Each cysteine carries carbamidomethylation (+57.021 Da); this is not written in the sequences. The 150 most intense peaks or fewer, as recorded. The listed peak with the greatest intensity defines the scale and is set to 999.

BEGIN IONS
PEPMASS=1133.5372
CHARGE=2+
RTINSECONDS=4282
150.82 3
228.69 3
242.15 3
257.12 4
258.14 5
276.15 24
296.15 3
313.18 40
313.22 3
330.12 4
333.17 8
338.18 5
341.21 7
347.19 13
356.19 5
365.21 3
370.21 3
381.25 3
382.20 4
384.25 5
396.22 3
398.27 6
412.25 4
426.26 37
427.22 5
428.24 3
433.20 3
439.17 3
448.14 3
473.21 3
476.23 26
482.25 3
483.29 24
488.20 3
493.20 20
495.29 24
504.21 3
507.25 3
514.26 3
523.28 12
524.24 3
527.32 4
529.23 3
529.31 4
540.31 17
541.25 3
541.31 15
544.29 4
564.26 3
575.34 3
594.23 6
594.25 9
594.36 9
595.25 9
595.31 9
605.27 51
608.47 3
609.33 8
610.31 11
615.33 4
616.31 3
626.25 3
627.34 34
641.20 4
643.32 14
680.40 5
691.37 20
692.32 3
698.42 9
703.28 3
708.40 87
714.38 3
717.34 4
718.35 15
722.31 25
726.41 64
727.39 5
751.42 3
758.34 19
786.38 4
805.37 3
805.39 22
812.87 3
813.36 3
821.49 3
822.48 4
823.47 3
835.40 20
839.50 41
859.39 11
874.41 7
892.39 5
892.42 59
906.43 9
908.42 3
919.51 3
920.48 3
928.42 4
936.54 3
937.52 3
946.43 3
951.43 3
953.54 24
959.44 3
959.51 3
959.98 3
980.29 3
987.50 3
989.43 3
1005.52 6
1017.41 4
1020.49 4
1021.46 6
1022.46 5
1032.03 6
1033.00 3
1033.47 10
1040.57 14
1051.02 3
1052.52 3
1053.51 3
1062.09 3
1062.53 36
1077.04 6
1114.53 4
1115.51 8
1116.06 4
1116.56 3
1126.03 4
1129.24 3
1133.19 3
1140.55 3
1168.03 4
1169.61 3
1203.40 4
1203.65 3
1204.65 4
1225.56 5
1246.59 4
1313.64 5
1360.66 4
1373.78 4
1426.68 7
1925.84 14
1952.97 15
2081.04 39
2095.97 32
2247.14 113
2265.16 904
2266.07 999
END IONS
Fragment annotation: 341.21 b4+; 412.25 b5+; 483.29 b6+; 643.32 b7+; 722.31 y6+; 758.34 b8+; 835.40 y7+; 859.39 b9+; 892.39 y16++; 906.43 y8+; 928.42 b10-H2O+; 946.43 b10+; 1021.46 y9+; 1022.46 y9+ isotope; 1114.53 b12-H2O+; 1925.84 y18+; 2095.97 y20+
Candidate sequences: {"GLGLAACDTSSVLDALNDCVSK": 0.90}
Molecular formula: C92H156N26O36S2
Theoretical neutral mass: 2265.0617 Da
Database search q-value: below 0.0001
Observed mass: 2265.060 Da
Order taken from the database: G1-L2, G3-L4, S11-L13, N17-K22

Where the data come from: Protease used: trypsin.